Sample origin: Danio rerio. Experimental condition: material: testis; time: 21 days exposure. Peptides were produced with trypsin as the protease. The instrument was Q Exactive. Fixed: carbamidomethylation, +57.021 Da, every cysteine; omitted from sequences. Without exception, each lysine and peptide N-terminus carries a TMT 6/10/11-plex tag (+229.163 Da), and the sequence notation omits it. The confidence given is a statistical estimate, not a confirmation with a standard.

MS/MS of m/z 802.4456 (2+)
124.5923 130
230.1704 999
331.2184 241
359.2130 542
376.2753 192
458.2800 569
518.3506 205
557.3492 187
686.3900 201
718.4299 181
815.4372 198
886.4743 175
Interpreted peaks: 376.28 = y1, 518.35 = y3, 718.43 = y5, 359.21 = b1, 458.28 = b2, 557.35 = b3, 686.39 = b4, 815.44 = b5, 886.47 = b6, 331.22 = a1, 230.17 = intact tag
Sequence: EVVEEAAEAAK
Probability: 0.99
Modified residues: only the fixed ones | Molecular formula: C64[13C]8H120N14[15N]2O24 | Precursor mass error: -6.5 ppm | Explained intensity: 97% | Backbone bonds with an ion: 8 of 10 | Protein's organism: Danio rerio